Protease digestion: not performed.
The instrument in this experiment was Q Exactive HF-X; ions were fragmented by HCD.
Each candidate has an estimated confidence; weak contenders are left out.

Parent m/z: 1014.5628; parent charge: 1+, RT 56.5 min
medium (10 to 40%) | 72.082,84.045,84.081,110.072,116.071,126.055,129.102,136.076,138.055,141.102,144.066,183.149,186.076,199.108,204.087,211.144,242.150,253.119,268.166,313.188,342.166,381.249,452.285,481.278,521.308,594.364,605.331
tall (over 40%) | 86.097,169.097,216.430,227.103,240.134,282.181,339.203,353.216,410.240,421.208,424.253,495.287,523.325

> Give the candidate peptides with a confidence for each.
#1 VAAAPALPAAY (0.90)
#2 APAVAAAPIAY (0.05)
Different peptides fit this precursor.

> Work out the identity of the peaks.
V immonium 72.082, L/I immonium 86.097, Y immonium 136.076, internal AAP 240.134, b(3) 242.150, y(2) 253.119, internal PAL 282.181, b(4) 313.188, internal APAL 353.216, b(5) 410.240, y(4) 421.208, b(6) 481.278, internal PALPAA 521.308, b(7) 594.364, y(6) 605.331

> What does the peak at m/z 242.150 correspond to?
The ion b(3) gives the peak at m/z 242.150; it corresponds to the first 3 residues (VAA), charge 1+.

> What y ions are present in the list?
y2, y4 and y6.

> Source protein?
Uncharacterized protein (HERILL_LOCUS5717, A0A7R8YRC1), residues 51 to 61.